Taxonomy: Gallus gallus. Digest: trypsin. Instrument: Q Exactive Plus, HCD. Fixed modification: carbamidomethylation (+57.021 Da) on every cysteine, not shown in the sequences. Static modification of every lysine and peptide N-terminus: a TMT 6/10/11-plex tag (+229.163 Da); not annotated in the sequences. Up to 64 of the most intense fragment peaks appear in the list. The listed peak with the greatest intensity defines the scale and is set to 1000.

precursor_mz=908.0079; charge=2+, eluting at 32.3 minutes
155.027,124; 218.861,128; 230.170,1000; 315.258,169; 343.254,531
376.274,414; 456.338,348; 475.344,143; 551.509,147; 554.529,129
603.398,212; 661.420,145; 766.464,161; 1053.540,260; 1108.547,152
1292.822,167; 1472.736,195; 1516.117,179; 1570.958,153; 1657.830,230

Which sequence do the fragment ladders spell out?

With m/z 908.0079 and charge 2+, the precursor has a neutral mass of 1814.001 Da.

Take water plus a proton (19.018) as the start and read the y series from the C-terminus:
y1 376.274: +357.256 = K(+229.16)
y2 475.344: +99.070 = V
y3 661.420: +186.076 = W
MH+ exceeds the last y ion by 1153.59, corresponding to a stretch of undetermined residues

The b ions, taken from the N-terminus, build up from a proton (1.007):
b1 343.254: +342.247 = L/I with the terminal +229.16
b2 456.338: +113.084 = L/I
b3 603.398: +147.060 = F
b4 766.464: +163.066 = Y
b(n) 1053.540: +287.076 = a stretch of undetermined residues

Between the cleavages of b 1053.540 and y 661.420, by the precursor mass: 101.06 = T

Combined: LLFY[287.076]TWVK. These steps give only the mass of each gap. Read L as L or I.

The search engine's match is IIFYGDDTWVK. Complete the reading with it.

Gap 287.076 -> GDD (287.075)
Whole peptide: calculated 1814.002 Da, measured 1814.001.

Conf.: firm, 99%
Annotation:
tag ion	230.17
b1	343.25
y1	376.27
b2	456.34
b7	1053.54
b3	603.40
y10	1472.74
a1	315.26
b4	766.46
y3	661.42
y2	475.34